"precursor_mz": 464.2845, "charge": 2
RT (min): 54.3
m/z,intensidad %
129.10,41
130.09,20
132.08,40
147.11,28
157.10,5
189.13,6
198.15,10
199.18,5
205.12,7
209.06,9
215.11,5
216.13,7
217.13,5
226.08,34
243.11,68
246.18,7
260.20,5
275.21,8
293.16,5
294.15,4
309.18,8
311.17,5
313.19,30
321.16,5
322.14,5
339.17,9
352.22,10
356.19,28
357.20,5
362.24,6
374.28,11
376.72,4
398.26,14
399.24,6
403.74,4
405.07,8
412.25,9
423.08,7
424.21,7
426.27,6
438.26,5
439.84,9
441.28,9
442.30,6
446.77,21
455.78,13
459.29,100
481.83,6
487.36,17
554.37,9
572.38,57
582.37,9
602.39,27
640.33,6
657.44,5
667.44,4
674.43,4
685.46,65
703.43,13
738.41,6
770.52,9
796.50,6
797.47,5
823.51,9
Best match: NQILPSKK [almost certain, 99%]
Mods: none; Chemical formula: C41H74N12O12; Calculated monoisotopic mass: 926.5549 Da; Precursor mass error: -0.5 ppm; Intensity explained: 59%; Bond coverage: 6 of 7
Ion assignments: {"y4": 459.29, "b2": 243.11, "y6": 685.46, "y5": 572.38, "y1-H2O": 129.10, "b2-NH3": 226.08, "int. PSK": 313.19, "b3": 356.19, "y1": 147.11, "y1-NH3": 130.09, "y7-H2O++": 398.26, "b3-NH3": 339.17, "y4-H2O": 441.28, "y5-H2O": 554.37, "y2": 275.21, "int. SK": 216.13, "y3": 362.24, "y7-NH3": 796.50, "int. LPSK": 426.27, "a2": 215.11}

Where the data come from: Conditions of this sample: run type: standard. Note that fragmentation was by HCD. Sample: chemically synthesised peptides.